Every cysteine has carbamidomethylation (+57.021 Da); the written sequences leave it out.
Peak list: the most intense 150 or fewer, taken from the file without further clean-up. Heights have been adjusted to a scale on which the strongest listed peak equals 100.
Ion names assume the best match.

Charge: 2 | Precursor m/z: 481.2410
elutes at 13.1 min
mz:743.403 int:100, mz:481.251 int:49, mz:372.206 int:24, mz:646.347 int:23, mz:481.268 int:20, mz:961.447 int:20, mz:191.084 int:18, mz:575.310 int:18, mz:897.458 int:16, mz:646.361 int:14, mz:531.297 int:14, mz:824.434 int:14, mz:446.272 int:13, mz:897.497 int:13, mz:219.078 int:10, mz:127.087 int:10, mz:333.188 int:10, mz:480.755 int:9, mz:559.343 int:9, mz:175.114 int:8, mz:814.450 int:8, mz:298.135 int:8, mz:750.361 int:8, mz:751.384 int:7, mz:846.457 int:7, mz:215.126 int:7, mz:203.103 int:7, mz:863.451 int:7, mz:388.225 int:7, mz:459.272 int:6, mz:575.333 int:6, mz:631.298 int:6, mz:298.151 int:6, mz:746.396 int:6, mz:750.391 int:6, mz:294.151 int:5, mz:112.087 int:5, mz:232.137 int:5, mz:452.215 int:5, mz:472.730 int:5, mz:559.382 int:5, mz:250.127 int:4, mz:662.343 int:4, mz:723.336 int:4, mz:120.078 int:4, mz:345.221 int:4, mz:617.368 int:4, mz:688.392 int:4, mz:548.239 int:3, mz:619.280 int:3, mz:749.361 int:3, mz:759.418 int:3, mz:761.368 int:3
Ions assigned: [(175.114, "y1 +R"), (232.137, "y2 +G"), (333.188, "y3 +T"), (446.272, "y4 +L"), (575.310, "y5 +E"), (646.347, "y6 +A"), (743.403, "y7 +P"), (372.206, "y7^2+"), (814.450, "y8 +A"), (219.078, "b2 +M(+15.99)A"), (215.126, "y4-NH3^2+"), (452.215, "b5-CH4SO"), (191.084, "a2"), (472.730, "prec-NH3^2+"), (298.135, "int(PAE)"), (112.087, "Imm-R-NH3")]
Candidates:
- M(+15.99)APAELTGR - 99%
Mods: oxidation on M1; Formula: C39H68N12O14S; Calculated monoisotopic mass: 960.4699 Da; Intensity explained: 45%; Backbone bonds with an ion: 8 of 8; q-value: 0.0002; Neutral mass: 960.467 Da; Order not fixed by the main ion series: none

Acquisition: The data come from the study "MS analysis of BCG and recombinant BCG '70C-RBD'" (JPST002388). The sample: organism: Mycobacterium bovis BCG; medium: Sauton medium; extract: SDS-PAGE gel band, in-gel trypsin digest. Protease used: trypsin. The mass spectrometer used for acquisition was TripleTOF 5600.